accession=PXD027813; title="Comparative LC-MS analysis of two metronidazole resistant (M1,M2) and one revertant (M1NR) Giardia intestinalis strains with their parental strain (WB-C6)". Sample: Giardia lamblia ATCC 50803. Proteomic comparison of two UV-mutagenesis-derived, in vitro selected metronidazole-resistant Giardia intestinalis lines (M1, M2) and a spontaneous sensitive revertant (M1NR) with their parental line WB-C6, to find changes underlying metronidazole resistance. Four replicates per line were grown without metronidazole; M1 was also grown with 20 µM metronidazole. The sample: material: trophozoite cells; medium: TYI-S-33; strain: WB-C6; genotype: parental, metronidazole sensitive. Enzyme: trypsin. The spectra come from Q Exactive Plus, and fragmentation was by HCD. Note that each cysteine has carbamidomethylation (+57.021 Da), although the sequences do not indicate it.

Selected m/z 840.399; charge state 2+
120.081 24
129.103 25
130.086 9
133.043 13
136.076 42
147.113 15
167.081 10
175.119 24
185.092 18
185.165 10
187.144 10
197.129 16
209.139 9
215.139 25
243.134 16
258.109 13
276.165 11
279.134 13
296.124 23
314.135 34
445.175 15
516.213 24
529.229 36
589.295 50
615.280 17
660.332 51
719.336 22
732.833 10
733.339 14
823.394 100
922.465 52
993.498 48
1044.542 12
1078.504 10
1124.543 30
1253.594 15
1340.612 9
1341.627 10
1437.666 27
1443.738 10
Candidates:
1. LEPSEMAVYAPSETR, 99%
Elemental formula: C72H114N18O26S
Calculated monoisotopic mass: 1678.7872 Da
Explained intensity: 73%
Bonds covered: 11 of 14
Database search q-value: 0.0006
Protein's organism: Giardia intestinalis
Measured neutral mass: 1678.783 Da
Cleavage: one end was not made by the enzyme
Ions assigned:
175.119 → y1
276.165 → y2
589.295 → y5
660.332 → y6
823.394 → y7
922.465 → y8
993.498 → y9
1124.543 → y10
1253.594 → y11
1340.612 → y12
1437.666 → y13
719.336 → y13++
243.134 → b2
215.139 → a2
167.081 → PS-H2O internal
185.092 → PS internal
296.124 → EPS-H2O internal
314.135 → EPS internal
445.175 → PSEM internal
516.213 → PSEMA internal
615.280 → PSEMAV internal
136.076 → imm(Y)
1341.627 → y12 isotope